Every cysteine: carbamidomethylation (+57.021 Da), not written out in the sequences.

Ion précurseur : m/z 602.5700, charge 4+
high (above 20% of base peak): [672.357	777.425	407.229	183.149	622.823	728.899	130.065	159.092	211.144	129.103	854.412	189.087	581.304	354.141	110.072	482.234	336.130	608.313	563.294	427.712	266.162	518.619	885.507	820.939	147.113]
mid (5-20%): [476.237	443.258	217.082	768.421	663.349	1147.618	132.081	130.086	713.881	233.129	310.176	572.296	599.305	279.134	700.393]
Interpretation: SEHKVWSPLVTEEGKRHPYK (0.99)
Mods: none; Share of listed intensity explained: 86%; Cleavages seen: 15 of 19; Residues the ladder does not order: S1-E2, G14-K15, R16-H17
Peak assignments: [(672.357, "y11²⁺"), (777.425, "y13²⁺"), (407.229, "y3"), (183.149, "PL-CO internal"), (622.823, "y10²⁺"), (728.899, "y12²⁺"), (159.092, "imm. W"), (211.144, "PL internal"), (129.103, "y1-H2O"), (854.412, "b7"), (189.087, "a2"), (581.304, "b5"), (354.141, "b3"), (110.072, "imm. H"), (482.234, "b4"), (336.130, "b3-H2O"), (563.294, "b5-H2O"), (427.712, "b7²⁺"), (266.162, "HK internal"), (518.619, "y13³⁺"), (885.507, "y7"), (820.939, "y14²⁺"), (147.113, "y1"), (476.237, "b8²⁺"), (443.258, "y7²⁺"), (217.082, "b2"), (768.421, "y13-H2O²⁺"), (663.349, "y11-H2O²⁺"), (130.086, "y1-NH3"), (310.176, "y2"), (572.296, "y9²⁺"), (700.393, "y5")]

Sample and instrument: Organism of origin: Homo sapiens. Enzyme used for proteolysis: trypsin. Precursor fragmentation: HCD.